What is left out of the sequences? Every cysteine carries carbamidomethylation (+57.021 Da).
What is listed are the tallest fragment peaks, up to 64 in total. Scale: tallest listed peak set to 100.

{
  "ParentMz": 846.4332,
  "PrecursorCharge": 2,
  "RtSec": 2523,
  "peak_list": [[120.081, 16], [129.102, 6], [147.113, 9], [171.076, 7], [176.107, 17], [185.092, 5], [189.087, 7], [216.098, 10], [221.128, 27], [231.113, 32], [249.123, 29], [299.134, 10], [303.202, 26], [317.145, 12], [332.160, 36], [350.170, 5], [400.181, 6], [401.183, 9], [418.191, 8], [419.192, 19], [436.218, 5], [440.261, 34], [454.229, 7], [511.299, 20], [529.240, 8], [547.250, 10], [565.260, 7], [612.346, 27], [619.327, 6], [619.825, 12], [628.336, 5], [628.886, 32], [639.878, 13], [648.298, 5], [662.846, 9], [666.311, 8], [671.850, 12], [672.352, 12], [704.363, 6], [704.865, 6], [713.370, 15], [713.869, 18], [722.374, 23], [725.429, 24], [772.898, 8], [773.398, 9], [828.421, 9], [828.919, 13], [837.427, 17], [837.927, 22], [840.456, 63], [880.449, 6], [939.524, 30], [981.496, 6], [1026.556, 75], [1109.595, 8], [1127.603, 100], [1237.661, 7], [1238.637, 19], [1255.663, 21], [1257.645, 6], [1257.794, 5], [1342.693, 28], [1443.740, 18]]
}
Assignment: FTTSQTSVDLTAHGVK (confidence 0.99)
Mass error: -0.5 ppm
Matched intensity: 85%
Bond coverage: 14 of 15
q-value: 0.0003
Protein match: Agglutinin-like protein 3 (ALS3, Q59L12)
What each peak is: 1127.603 [y11], 1026.556 [y10], 840.456 [y8], 332.160 [b3-H2O], 440.261 [y4], 231.113 [b2-H2O], 939.524 [y9], 249.123 [b2], 1342.693 [y13], 612.346 [y6], 221.128 [a2], 303.202 [y3], 725.429 [y7], 722.374 [y14^2], 837.927 [precursor-H2O^2 iso1], 1255.663 [y12], 511.299 [y5], 419.192 [b4-H2O], 1238.637 [y12-NH3], 1443.740 [y14], 713.869 [y14-H2O^2 iso1], 837.427 [precursor-H2O^2], 120.081 [imm F], 713.370 [y14-H2O^2], 672.352 [y13^2 iso1], 671.850 [y13^2], 317.145 [int(TSQ)], 619.825 [y12-NH3^2], 299.134 [int(TSQ-H2O)], 547.250 [b5-H2O], 216.098 [int(SQ)], 773.398 [y15^2 iso1], 662.846 [y13-H2O^2], 147.113 [y1], 1109.595 [y11-H2O], 418.191 [int(TTSQ)], 772.898 [y15^2], 666.311 [b6], 171.076 [int(TS-H2O)], 189.087 [int(TS)], 1237.661 [y12-H2O], 565.260 [b5], 129.102 [y1-H2O], 619.327 [y12-H2O^2], 648.298 [b6-H2O], 628.336 [y12^2], 350.170 [b3]

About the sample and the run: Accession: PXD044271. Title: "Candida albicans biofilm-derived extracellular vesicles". The sample originates from Candida albicans. Digestion was done with trypsin. Acquisition instrument: Q Exactive HF.